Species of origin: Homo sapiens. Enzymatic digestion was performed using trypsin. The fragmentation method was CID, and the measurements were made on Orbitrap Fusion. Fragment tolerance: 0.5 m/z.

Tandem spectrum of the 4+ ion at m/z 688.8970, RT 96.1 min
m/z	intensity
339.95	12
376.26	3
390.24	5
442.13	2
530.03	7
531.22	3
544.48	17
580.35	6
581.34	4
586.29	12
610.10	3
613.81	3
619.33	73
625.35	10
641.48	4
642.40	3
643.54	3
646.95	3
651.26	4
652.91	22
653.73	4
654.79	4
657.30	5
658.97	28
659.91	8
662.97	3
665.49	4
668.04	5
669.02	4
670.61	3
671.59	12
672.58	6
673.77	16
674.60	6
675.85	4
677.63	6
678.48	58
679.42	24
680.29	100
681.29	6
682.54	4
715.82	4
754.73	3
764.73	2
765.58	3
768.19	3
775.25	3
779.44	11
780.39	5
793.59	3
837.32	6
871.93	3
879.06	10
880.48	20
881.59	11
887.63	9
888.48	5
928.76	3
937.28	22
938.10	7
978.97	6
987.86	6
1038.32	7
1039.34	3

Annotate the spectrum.
678.48	y6
339.95	y6 2+
779.44	y7 +T
880.48	y8 +T
544.48	b6 2+
887.63	b14 2+
937.28	b15 2+ +V
679.42	y6 iso1
780.39	y7 iso1
881.59	y8 iso1

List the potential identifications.
(+229.16)-EATAQK(+229.16)PTGSVGSTVTTPPPLVR
Estimated confidence: 0.99

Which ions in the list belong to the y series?
y6, y7 and y8.

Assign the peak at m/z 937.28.
The peak at m/z 937.28 is the ion b15 2+, which here means the first 15 residues (EATAQKPTGSVGSTV), charge 2+.